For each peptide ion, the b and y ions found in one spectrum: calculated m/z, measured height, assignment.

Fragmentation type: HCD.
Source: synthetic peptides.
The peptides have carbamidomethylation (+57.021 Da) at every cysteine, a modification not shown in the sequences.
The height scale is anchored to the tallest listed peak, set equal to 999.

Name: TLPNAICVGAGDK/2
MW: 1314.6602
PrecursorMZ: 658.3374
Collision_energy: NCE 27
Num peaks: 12
147.113 16 y1
215.139 60 b2
319.161 8 y3
447.220 42 y5
546.288 19 y6
551.271 999 y11++
607.814 15 y12++
706.319 95 y7
819.403 64 y8
890.440 72 y9
1004.483 63 y10
1101.536 210 y11

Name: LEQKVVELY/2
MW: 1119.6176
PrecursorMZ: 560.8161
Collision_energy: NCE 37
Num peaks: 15
182.081 999 y1
243.134 354 b2
295.165 300 y2
349.216 6 b6++
371.193 242 b3
413.737 9 b7++
424.208 9 y3
499.287 136 b4
598.356 350 b5
697.424 210 b6
750.440 36 y6
826.467 204 b7
878.498 20 y7
939.551 19 b8
1007.541 11 y8

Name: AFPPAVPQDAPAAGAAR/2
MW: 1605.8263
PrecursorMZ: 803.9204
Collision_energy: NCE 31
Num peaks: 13
175.119 29 y1
219.113 27 b2
512.762 78 y11++
583.324 55 b6
613.342 47 y7
646.341 50 y14++
684.379 134 y8
694.868 999 y15++
799.406 45 y9
927.464 36 y10
1024.517 757 y11
1123.585 33 y12
1291.675 125 y14

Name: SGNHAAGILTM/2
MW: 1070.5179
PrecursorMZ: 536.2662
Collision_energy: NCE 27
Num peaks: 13
150.058 407 y1
251.106 957 y2
354.675 56 b8++
364.190 84 y3
396.163 40 b4
411.217 82 b9++
461.741 314 b10++
467.200 122 b5
538.237 127 b6
595.258 185 b7
708.342 955 b8
821.426 999 b9
922.474 187 b10

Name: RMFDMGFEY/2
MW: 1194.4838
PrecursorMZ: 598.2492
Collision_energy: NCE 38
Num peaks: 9
182.081 725 y1
288.149 33 b2
311.124 11 y2
435.217 56 b3
550.244 826 b4
681.285 132 b5
738.306 999 b6
885.375 367 b7
1014.417 230 b8

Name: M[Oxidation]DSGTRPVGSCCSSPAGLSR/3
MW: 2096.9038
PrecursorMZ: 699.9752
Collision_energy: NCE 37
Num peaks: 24
175.119 182 y1
262.151 74 y2
263.070 325 b2
300.677 228 y6++
350.102 50 b3
432.257 235 y4
459.211 41 b9++
503.294 257 y5
600.346 999 y6
664.272 71 b6
687.378 361 y7
774.410 443 y8
846.401 59 y16++
860.393 95 b8
874.912 255 y17++
917.415 59 b9
918.428 371 y18++
934.441 295 y9
975.941 166 y19++
1004.447 71 b10
1094.472 47 y10
1164.477 46 b11
1238.525 90 y12
1434.646 84 y14

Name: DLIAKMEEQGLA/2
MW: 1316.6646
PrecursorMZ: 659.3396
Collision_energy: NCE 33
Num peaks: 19
203.139 187 y2
229.118 999 b2
260.160 43 y3
342.202 358 b3
388.219 29 y4
413.239 100 b4
465.734 15 b8++
517.262 13 y5
529.763 25 b9++
541.334 19 b5
558.274 92 b10++
672.375 57 b6
801.417 63 b7
905.440 48 y8
930.460 71 b8
976.477 117 y9
1058.519 23 b9
1089.561 37 y10
1115.540 200 b10

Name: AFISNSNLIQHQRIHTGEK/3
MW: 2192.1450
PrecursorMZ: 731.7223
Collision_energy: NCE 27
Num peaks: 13
147.113 46 y1
219.113 275 b2
332.197 47 b3
333.177 38 y3
434.225 54 y4
553.297 39 y9++
617.326 44 y10++
787.432 96 y13++
830.948 200 y14++
887.969 325 y15++
931.485 999 y16++
988.027 511 y17++
1233.645 34 y10

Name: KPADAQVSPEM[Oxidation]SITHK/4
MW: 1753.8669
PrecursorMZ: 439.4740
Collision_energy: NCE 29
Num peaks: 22
147.113 254 y1
226.155 95 b2
284.172 84 y2
297.192 43 b3
306.161 50 b6++
320.160 83 y8+++
349.171 95 y9+++
385.219 138 y3
399.211 42 b8++
412.219 230 b4
447.738 184 b9++
479.737 999 y8++
483.256 308 b5
523.253 661 y9++
572.787 61 y10++
585.336 135 y5
611.315 592 b6
710.383 134 b7
732.371 153 y6
797.415 66 b8
861.413 105 y7
958.466 77 y8

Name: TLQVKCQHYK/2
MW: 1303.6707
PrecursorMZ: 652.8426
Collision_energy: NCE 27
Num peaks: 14
215.139 292 b2
310.176 515 y2
343.198 505 b3
442.266 141 b4
447.235 240 y3
498.258 474 b8++
545.777 999 y8++
579.790 357 b9++
602.319 301 y9++
735.324 438 y5
863.419 639 y6
962.488 663 y7
995.509 366 b8
1090.546 380 y8

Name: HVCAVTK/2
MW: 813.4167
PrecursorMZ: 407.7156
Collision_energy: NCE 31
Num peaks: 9
147.113 677 y1
237.135 999 b2
248.160 813 y2
334.663 125 b6++
397.165 279 b3
468.202 746 b4
567.271 765 b5
578.297 698 y5
677.365 755 y6

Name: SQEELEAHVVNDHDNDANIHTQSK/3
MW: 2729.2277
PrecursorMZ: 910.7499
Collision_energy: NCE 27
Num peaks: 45
147.113 33 y1
216.098 844 b2
234.145 125 y2
345.140 331 b3
362.203 148 y3
463.251 372 y4
474.183 334 b4
564.276 41 y10++
587.267 167 b5
600.310 334 y5
621.789 57 y11++
690.319 390 y12++
713.394 77 y6
716.310 117 b6
744.839 117 b13++
747.832 78 y13++
787.347 123 b7
802.353 268 b14++
804.854 256 y14++
854.388 999 y15++
859.374 60 b15++
898.474 290 y8
903.922 329 y16++
916.888 300 b16++
924.406 170 b8
952.406 52 b17++
972.451 740 y17++
1007.970 673 y18++
1009.428 245 b18++
1013.501 101 y9
1023.474 190 b9
1065.970 244 b19++
1072.491 726 y19++
1122.543 133 b10
1127.544 248 y10
1129.033 480 y20++
1134.499 181 b20++
1185.023 286 b21++
1193.555 430 y21++
1242.571 191 y11
1249.052 220 b22++
1258.076 867 y22++
1351.612 203 b12
1379.630 44 y12
1707.768 74 y15